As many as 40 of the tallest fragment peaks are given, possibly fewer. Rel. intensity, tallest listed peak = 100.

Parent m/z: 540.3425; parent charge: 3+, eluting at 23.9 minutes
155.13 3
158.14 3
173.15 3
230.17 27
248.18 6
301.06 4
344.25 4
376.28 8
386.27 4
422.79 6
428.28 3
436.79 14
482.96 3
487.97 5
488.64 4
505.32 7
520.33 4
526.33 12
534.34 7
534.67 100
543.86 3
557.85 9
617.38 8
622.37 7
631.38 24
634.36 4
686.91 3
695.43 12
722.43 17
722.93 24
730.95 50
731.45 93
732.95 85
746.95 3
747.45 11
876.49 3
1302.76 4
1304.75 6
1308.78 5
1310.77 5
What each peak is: 230.17 (whole tag); 376.28 (y1); 386.27 (b1); 428.28 (b3-NH3 2+); 436.79 (b3 2+); 505.32 (y2); 534.34 (prec-H2O 3+); 534.67 (prec-NH3 3+); 557.85 (b5 2+); 617.38 (y6 2+); 622.37 (b6 2+); 634.36 (y3); 747.45 (y4); 876.49 (y5)
Top candidate: [TMT6plex]-RK[TMT6plex]ELEEK[TMT6plex]
Probability correct: 99%
PTMs: a TMT 6/10/11-plex tag on the N-terminus, a TMT 6/10/11-plex tag on K2 and a TMT 6/10/11-plex tag on K7 | Molecular formula: C63[13C]12H130N15[15N]3O20 | Theoretical neutral mass: 1618.0022 Da | Precursor mass error: +2.1 ppm | Bond coverage: 6 of 6 | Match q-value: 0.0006 | Order not shown by the fragments: none

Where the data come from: Sample source (organism): Mus musculus. Sample details: strain: C57BL/6J; material: quadriceps muscle; extract: TiO2 phosphopeptide enrichment (acetyl-lysine flow-through); sex: male; mixed groups: young, aged, aged + Corylin, pooled reference. Enzyme used for proteolysis: trypsin. Spectra from Orbitrap Fusion Lumos.